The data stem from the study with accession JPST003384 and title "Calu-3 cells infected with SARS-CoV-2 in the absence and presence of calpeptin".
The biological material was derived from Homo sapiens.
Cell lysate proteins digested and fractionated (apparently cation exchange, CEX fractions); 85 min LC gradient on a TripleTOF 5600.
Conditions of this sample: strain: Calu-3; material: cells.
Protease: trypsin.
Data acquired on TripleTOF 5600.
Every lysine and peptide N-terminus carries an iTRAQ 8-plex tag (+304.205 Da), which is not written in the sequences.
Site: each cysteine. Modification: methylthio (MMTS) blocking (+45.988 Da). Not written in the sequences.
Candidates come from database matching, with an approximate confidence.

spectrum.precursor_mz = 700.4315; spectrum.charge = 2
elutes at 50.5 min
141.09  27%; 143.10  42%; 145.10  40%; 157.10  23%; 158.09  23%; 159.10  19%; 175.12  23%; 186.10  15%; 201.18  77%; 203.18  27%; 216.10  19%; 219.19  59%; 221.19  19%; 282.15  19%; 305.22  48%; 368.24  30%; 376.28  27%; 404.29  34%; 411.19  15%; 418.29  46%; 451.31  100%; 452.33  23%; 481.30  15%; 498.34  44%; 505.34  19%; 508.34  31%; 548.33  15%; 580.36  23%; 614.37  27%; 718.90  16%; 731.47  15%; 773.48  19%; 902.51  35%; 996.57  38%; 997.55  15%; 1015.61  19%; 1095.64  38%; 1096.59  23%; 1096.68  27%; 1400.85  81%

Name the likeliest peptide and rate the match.
VGQALELPLR 0.98

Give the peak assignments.
175.12: y_1 | 404.29: b_1 | 498.34: y_4 | 773.48: b_5 | 902.51: b_6 | 996.57: y_9 | 1015.61: b_7 | 1095.64: b_8-NH3

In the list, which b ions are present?
b1, b5, b6 and b7.